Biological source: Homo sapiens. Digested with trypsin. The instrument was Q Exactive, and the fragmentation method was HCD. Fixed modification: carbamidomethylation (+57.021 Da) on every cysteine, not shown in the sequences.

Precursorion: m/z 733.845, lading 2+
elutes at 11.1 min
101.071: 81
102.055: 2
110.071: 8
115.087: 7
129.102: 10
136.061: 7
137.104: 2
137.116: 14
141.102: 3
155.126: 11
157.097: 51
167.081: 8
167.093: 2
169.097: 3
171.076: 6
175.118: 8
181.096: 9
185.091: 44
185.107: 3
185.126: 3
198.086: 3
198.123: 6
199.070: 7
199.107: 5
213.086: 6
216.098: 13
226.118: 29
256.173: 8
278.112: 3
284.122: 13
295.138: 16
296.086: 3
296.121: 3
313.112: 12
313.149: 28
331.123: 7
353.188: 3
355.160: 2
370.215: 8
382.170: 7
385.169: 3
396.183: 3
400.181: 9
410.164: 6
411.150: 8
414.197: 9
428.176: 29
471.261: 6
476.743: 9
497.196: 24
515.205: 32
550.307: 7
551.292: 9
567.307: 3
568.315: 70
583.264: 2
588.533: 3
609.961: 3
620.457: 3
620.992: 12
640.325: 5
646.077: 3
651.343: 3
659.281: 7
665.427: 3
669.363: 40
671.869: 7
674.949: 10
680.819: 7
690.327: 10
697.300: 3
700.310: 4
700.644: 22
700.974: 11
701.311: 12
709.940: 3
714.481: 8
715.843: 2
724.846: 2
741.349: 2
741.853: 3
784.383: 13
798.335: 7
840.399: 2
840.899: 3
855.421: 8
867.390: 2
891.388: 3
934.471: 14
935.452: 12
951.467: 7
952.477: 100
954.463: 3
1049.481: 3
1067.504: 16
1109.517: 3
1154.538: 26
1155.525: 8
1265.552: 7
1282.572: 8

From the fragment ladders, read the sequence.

In neutral form, the 2+ precursor at m/z 733.845 has a mass of 1465.675 Da.

With water plus a proton (19.018) as the starting point, the y ladder from the C-terminus reads:
y1 155.126: +136.108 = K(+8.01)
y2 256.173: +101.047 = T
y3 370.215: +114.042 = N
y4 471.261: +101.046 = T
y5 568.315: +97.054 = P
y6 669.363: +101.048 = T
y7 784.383: +115.020 = D
y8 855.421: +71.038 = A
y9 952.477: +97.056 = P
y10 1067.504: +115.027 = D
y11 1154.538: +87.034 = S
Delta (MH+ - last y): 312.14 = unidentified residues

b ladder as read from the N-terminus, with a proton (1.007) as the base:
b2 185.091: +184.084 = perhaps P + S (order unknown)
b3 313.149: +128.058 = Q
b4 400.181: +87.032 = S
b5 515.205: +115.024 = D

Combined: [184.084 Da]QSDPADTPTNTK[+8.0142]. These steps give only the mass of each gap.

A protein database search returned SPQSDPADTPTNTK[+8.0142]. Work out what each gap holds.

The gap of 184.084 is SP, calculated 184.085.
The peptide's calculated mass is 1465.678 Da.

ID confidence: 0.99
Ions assigned: 952.477 y9; 101.071 immonium Q; 568.315 y5; 157.097 a2; 185.091 b2; 669.363 y6; 515.205 b5; 428.176 PQSD internal; 226.118 PQ internal; 313.149 b3; 1154.538 y11; 497.196 b5-H2O; 295.138 b3-H2O; 1067.504 y10; 137.116 y1-H2O; 934.471 y9-H2O; 784.383 y7; 216.098 QS internal; 284.122 DPA internal; 935.452 y9-NH3; 313.112 QSD-H2O internal; 155.126 y1; 690.327 y13^2+; 476.743 y9^2+; 414.197 TPTN internal; 400.181 b4; 551.292 y5-NH3; 181.096 TP-H2O internal; 256.173 y2; 167.081 b2-H2O; 370.215 y3; 855.421 y8; 550.307 y5-H2O; 331.123 QSD internal; 382.170 b4-H2O; 198.123 PQ-CO internal; 213.086 DP internal; 471.261 y4; 199.107 TP internal; 169.097 PA internal; 353.188 y3-NH3; 385.169 PADT internal; 296.121 b3-NH3; 141.102 PA-CO internal; 198.086 QS-H2O internal